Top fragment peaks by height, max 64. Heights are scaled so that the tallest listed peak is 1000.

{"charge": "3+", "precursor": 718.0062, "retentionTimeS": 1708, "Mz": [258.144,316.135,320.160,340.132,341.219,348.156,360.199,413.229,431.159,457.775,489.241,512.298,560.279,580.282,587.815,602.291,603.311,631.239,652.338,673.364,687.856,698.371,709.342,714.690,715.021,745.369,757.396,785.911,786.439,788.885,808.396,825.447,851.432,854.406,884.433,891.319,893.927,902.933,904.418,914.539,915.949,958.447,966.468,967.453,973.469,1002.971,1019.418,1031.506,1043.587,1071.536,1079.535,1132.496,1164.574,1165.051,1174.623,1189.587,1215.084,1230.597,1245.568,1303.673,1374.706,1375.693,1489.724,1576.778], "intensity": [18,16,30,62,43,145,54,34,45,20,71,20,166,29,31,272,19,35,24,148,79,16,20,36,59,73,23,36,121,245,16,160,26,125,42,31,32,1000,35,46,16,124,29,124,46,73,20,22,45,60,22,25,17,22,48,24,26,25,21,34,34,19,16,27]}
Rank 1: FAEPMSDAEMEKLLAEQGR
Probability correct: 0.99
Mods: none | Matched intensity: 74% | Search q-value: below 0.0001 | Taxon: Myxococcus xanthus
Peaks accounted for:
- internal-EK, 258.144
- internal-PMS, 316.135
- a3, 320.160
- b3, 348.156
- y3, 360.199
- internal-PMSD, 431.159
- y8^2, 457.775
- y4, 489.241
- y5, 560.279
- y10^2, 587.815
- y16^3, 602.291
- internal-PMSDAE, 631.239
- y11^2, 652.338
- y6, 673.364
- y12^2, 687.856
- y13^2, 745.369
- y7, 786.439
- y14^2, 788.885
- y15^2, 854.406
- y16-18^2, 893.927
- y16^2, 902.933
- y8, 914.539
- y17-18^2, 958.447
- y17^2, 967.453
- y18^2, 1002.971
- y9, 1043.587
- y10, 1174.623
- y11, 1303.673
- y12, 1374.706
- y13, 1489.724
Likely co-fragmented peptide: KPEDSVDIFQAVPVGAEAGPK, 3+, precursor 718.71. Ions: y9 825.447, b8 884.433, b9 1031.506, b11 1230.597

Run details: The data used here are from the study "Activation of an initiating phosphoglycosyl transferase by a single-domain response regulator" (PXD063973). organism=Myxococcus xanthus DK 1622. Conditions of this sample: strain: DK1622 background; material: cells. Digestion was done with trypsin. The peptide ions were fragmented by HCD; the mass spectrometer was Orbitrap Exploris 480.